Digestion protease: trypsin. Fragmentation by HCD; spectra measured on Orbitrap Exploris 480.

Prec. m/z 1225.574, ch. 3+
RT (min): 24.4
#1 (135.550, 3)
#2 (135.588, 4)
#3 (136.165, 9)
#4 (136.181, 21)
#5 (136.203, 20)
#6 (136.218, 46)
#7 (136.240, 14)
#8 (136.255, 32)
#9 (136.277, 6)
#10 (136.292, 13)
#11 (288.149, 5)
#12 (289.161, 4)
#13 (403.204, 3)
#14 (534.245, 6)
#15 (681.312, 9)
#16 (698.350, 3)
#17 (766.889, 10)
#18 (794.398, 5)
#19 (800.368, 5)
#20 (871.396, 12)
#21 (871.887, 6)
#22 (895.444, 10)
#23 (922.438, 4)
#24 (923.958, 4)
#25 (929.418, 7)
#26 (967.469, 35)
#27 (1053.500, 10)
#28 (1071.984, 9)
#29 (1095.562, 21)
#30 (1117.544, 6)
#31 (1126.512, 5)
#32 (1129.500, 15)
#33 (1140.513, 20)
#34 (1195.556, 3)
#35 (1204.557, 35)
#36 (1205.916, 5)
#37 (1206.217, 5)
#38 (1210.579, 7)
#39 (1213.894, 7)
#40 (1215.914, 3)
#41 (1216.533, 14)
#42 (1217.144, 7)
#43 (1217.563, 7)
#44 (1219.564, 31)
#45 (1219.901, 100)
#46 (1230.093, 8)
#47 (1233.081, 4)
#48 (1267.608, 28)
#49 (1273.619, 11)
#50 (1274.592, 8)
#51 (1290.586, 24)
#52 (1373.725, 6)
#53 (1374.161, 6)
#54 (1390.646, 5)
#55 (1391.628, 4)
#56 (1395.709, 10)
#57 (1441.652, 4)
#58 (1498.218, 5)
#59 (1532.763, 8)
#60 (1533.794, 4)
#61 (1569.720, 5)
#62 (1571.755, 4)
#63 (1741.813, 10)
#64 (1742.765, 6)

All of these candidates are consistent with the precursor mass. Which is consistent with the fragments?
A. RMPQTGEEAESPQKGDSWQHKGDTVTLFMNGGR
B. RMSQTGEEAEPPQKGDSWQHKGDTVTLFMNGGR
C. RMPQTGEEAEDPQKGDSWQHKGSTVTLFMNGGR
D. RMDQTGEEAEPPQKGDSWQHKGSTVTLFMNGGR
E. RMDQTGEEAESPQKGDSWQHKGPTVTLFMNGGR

(A)

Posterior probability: 99%
Ions assigned:
mz,ion
288.149,b2
289.161,y3
403.204,y4
534.245,y5
681.312,y6
698.350,y13²⁺
766.889,y14²⁺
794.398,y7
800.368,b7
871.396,b16²⁺
895.444,y8
923.958,y16²⁺
929.418,b8
967.469,y17²⁺
1053.500,y19²⁺
1071.984,b19²⁺
1095.562,y10
1117.544,y20²⁺
1129.500,b10
1140.513,b20²⁺
1195.556,b21-H2O²⁺
1204.557,b21²⁺
1210.579,y11
1216.533,b11
1219.564,precursor-H2O³⁺
1219.901,precursor-NH3³⁺
1230.093,y22²⁺
1233.081,b22²⁺
1267.608,y12
1273.619,y23²⁺
1290.586,b23²⁺
1390.646,b25²⁺
1395.709,y13
1441.652,b13
1532.763,y14
1569.720,b14
1741.813,b16